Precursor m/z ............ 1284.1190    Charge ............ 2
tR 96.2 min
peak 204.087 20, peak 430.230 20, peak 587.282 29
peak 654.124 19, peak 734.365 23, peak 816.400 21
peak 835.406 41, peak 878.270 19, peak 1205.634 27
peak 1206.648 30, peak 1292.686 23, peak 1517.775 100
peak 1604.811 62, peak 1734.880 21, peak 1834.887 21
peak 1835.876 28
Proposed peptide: GEGTLFQTESPQSGSILTEETEVK
Confidence: 0.90
Molecular formula: C109H175N27O44 | Calculated mass: 2566.2286 Da | Precursor mass error: -2.0 ppm | Share of listed intensity explained: 76% | Protein: Pre-B-cell leukemia transcription factor-interacting protein 1 (PBXIP1, Q96AQ6) | Location: 58-81 | Protein's organism: Homo sapiens | Precursor neutral mass: 2566.223 Da | Stretches of unproven order: G1-Q7, T8-E9, P11-S13, G14-L17, E19-K24
Ion assignments: 1517.78 -> y14 | 1604.81 -> y15 | 835.41 -> y7 | 1206.65 -> y11 isotope | 587.28 -> b6-H2O | 1835.88 -> y17 isotope | 1205.63 -> y11 | 734.37 -> y6 | 1834.89 -> y17 | 816.40 -> b8-H2O

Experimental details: Biological source: Homo sapiens. Recorded for this sample: material: retinal pigment epithelium, organelle-enriched fraction; clinical group: no AMD (Minnesota Grading System stage 1). Proteolysis: trypsin. The experiment used Orbitrap Fusion Lumos as its mass spectrometer.